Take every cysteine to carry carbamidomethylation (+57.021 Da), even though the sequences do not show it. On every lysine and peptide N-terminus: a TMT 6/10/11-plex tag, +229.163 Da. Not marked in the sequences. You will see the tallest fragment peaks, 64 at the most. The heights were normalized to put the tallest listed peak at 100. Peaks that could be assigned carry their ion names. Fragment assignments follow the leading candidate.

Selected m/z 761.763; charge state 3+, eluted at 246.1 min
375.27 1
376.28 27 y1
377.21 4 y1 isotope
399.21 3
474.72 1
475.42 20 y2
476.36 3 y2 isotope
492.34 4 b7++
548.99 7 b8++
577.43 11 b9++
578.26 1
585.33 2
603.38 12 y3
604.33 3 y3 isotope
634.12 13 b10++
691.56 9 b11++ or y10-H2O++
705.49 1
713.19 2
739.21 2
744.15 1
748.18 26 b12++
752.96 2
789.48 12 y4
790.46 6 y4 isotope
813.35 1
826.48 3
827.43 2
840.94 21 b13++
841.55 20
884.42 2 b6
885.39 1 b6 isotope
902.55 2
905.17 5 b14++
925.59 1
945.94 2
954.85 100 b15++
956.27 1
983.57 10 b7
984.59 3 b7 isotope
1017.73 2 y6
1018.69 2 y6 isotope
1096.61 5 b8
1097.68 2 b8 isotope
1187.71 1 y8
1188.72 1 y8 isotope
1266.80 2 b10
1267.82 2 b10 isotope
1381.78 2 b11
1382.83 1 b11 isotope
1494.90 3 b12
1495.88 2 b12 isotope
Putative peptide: AYDSFAVLGLDLWQVK
P(correct): 99%
PTMs: only the fixed ones
Monoisotopic mass: 2282.2717 Da
Cleavages seen: 10 of 15
From protein: Calreticulin (Calr, P18418)
Precursor neutral mass: 2282.267 Da
Specificity: one end was not made by the enzyme
Order taken from the database: A1-A6

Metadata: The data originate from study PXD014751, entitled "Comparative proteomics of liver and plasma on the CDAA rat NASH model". The sample was prepared from Rattus norvegicus. The sample: strain: Han Wistar (RjHan:WI); time: 12 weeks on diet; diet: CDAA and CSAA animals mixed in one TMT plex. Enzyme used for proteolysis: trypsin. Instrument used: Orbitrap Fusion Lumos. Fragmentation used: CID. Low-resolution MS/MS; allow 0.5 m/z on fragment masses.